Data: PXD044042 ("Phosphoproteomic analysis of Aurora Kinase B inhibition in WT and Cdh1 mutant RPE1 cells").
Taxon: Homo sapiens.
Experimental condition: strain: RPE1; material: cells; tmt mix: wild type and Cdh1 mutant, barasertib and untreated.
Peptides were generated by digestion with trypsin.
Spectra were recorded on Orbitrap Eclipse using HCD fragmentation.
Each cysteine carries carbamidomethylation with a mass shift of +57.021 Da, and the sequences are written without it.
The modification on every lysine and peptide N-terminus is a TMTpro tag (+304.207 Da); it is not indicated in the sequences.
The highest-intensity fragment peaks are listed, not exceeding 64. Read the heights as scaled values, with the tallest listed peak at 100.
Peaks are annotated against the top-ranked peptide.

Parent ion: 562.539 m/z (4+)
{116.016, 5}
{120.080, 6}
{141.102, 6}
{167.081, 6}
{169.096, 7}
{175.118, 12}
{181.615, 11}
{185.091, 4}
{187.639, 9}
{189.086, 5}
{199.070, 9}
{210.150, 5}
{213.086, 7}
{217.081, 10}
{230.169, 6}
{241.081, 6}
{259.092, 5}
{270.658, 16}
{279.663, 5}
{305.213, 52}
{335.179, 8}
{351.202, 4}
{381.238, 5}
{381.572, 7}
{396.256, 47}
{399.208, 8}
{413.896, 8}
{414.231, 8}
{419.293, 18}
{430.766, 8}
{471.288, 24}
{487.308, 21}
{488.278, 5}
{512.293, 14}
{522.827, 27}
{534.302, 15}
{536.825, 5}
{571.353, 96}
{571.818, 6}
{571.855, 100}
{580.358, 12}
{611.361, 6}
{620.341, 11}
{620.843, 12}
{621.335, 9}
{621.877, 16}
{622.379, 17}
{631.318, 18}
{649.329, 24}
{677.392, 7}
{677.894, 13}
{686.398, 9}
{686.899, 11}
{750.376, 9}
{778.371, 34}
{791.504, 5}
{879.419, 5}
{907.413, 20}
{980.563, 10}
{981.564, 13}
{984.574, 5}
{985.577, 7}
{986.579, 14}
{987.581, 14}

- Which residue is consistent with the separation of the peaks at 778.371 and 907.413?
  For a gap of 129.042, the match is glutamate (E), with residue mass 129.043.

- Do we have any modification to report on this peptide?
  Yes. The peptide carries the following: phosphorylation on S10.

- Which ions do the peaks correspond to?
  141.102 (int PA-CO) | 167.081 (int PS-H2O) | 169.096 (int PA) | 175.118 (y1) | 185.091 (int PS) | 189.086 (int SE-CO) | 199.070 (int SE-H2O) | 217.081 (int SE) | 241.081 (int EE-H2O) | 259.092 (int EE) | 305.213 (tag ion) | 396.256 (y4(2+)) | 413.896 (y8(3+)) | 414.231 (y8(3+) isotope) | 430.766 (y5-H3PO4(2+)) | 487.308 (y6-H3PO4(2+)) | 522.827 (y7-H3PO4(2+)) | 534.302 (a2) | 571.353 (y8-H3PO4(2+)) | 571.818 (y7(2+)) | 571.855 (y8-H3PO4(2+) isotope) | 620.341 (y8(2+)) | 620.843 (y8(2+) isotope) | 621.335 (a3) | 621.877 (y9-H3PO4(2+)) | 622.379 (y9-H3PO4(2+) isotope) | 631.318 (b3-H2O) | 649.329 (b3) | 686.398 (y10-H3PO4(2+)) | 686.899 (y10-H3PO4(2+) isotope) | 750.376 (a4) | 778.371 (b4) | 791.504 (y4) | 879.419 (a5) | 907.413 (b5)

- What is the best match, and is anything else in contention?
  PCSEETPAIS(ph)PSKR - 0.99